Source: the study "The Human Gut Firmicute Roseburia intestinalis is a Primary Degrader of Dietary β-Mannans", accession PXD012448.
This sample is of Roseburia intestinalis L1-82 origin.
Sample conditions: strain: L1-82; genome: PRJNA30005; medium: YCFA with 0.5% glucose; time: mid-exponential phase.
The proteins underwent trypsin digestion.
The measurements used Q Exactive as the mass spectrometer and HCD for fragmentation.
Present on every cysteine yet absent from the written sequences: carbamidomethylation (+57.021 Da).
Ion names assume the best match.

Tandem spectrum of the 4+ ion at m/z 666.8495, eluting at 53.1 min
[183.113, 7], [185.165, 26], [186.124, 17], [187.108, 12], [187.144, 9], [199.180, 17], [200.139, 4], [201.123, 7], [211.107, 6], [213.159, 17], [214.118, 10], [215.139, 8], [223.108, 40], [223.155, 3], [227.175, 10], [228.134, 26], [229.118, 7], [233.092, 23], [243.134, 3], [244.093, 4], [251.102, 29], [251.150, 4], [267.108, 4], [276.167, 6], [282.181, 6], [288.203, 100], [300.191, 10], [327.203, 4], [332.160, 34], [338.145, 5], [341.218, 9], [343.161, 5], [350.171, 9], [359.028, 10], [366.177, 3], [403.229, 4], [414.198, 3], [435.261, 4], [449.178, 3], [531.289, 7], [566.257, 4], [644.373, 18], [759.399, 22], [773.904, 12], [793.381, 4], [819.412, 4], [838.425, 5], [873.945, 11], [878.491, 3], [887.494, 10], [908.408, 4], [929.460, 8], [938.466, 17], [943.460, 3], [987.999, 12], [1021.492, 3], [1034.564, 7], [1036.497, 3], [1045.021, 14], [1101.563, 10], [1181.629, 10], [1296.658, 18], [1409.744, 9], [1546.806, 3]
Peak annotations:
| m/z | ion |
|---|---|
| 288.203 | y2 |
| 403.229 | y3 |
| 531.289 | y4 |
| 644.373 | y5 |
| 759.399 | y6 |
| 887.494 | y7 |
| 1034.564 | y8 |
| 1181.629 | y9 |
| 1296.658 | y10 |
| 1409.744 | y11 |
| 1546.806 | y12 |
| 773.904 | y12 2+ |
| 838.425 | y13 2+ |
| 873.945 | y14 2+ |
| 938.466 | y15 2+ |
| 987.999 | y16 2+ |
| 1045.021 | y17 2+ |
| 1101.563 | y18 2+ |
| 251.102 | b2 |
| 350.171 | b3 |
| 929.460 | y15-H2O 2+ |
| 233.092 | b2-H2O |
| 332.160 | b3-H2O |
| 223.108 | a2 |
| 185.165 | VI-CO internal |
| 186.124 | NV-CO internal |
| 187.108 | SV internal |
| 199.180 | IL-CO internal |
| 200.139 | LN-CO internal |
| 201.123 | VE-CO internal |
| 211.107 | VE-H2O internal |
| 213.159 | VI internal |
| 214.118 | NV internal |
| 223.155 | HL-CO internal |
| 227.175 | IL internal |
| 228.134 | LN internal |
| 229.118 | VE internal |
| 244.093 | QD internal |
| 251.150 | HL internal |
| 267.108 | EH internal |
| 282.181 | SVI-H2O internal |
| 300.191 | SVI internal |
| 327.203 | LNV internal |
| 338.145 | AEH internal |
| 341.218 | ILN internal |
| 343.161 | NVE internal |
| 366.177 | HLD internal |
| 414.198 | NVEA internal |
Ranked matches:
#1 YSVILNVEAEHLDFFKDIQDIR (prob. 0.99)
Elemental formula: C122H186N30O37; Monoisotopic mass: 2663.3595 Da; Error: +3.5 ppm; Explained intensity: 89%; Protein: UDP-N-acetylmuramate--L-alanine ligase (murC, C7G8C2); Position in protein: 181-202; Protein's organism: Roseburia intestinalis; Precursor neutral mass: 2663.369 Da